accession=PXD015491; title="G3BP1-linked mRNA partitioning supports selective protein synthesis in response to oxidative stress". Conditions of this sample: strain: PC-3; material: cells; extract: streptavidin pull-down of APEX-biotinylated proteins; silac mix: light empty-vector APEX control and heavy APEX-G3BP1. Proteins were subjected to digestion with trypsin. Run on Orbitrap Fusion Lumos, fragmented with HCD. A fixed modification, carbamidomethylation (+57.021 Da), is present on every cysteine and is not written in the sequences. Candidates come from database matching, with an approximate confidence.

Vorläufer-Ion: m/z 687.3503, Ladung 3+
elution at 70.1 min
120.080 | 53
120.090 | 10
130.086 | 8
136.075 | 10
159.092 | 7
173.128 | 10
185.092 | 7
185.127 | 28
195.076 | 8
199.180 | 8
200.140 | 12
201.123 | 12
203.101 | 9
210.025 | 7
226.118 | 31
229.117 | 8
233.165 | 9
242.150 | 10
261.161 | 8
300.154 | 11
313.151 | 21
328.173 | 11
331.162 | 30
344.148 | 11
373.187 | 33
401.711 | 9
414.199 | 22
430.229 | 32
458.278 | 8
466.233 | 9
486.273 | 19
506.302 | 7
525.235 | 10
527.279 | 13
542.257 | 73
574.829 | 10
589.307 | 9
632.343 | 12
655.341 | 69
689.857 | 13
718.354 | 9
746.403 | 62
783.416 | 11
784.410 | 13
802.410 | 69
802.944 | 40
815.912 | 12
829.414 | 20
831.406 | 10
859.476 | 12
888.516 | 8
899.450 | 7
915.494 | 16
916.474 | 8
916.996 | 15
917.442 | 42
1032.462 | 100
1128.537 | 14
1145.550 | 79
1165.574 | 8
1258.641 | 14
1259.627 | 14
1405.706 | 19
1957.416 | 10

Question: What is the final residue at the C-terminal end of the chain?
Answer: Arginine, R.

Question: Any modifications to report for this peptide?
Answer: Yes, the following: a heavy SILAC label on R17.

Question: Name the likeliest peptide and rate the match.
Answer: {"TTQVPQFILDDFIQNDR[Label:13C(6)15N(4)]": 0.99}

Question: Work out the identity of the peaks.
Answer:
* 120.080 = immonium F
* 185.092 = b(2)-H2O
* 185.127 = y(1)
* 201.123 = internal-LD-CO
* 203.101 = b(2)
* 226.118 = internal-PQ
* 229.117 = internal-LD
* 233.165 = internal-FI-CO
* 242.150 = internal-IQ
* 261.161 = internal-FI
* 300.154 = y(2)
* 313.151 = b(3)-H2O
* 328.173 = y(5)++
* 331.162 = b(3)
* 344.148 = internal-LDD
* 373.187 = internal-PQF
* 401.711 = y(6)++
* 414.199 = y(3)
* 430.229 = b(4)
* 486.273 = internal-PQFI
* 525.235 = y(4)-NH3
* 527.279 = b(5)
* 542.257 = y(4)
* 655.341 = b(6)
* 784.410 = b(7)-H2O
* 802.410 = b(7)
* 815.912 = y(13)++
* 915.494 = b(8)
* 917.442 = y(7)
* 1032.462 = y(8)
* 1145.550 = y(9)
* 1258.641 = b(11)
* 1405.706 = b(12)

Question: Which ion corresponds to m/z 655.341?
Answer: The ion at m/z 655.341 is b(6), corresponding to the first 6 residues (TTQVPQ), charge 1+.

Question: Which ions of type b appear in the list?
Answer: b2, b3, b4, b5, b6, b7, b8, b11 and b12.

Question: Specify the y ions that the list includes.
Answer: y1, y2, y3, y4, y5, y6, y7, y8, y9 and y13.

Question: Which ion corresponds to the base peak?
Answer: At m/z 1032.462 the ion is y(8), which denotes the last 8 residues (DDFIQNDR), charge 1+.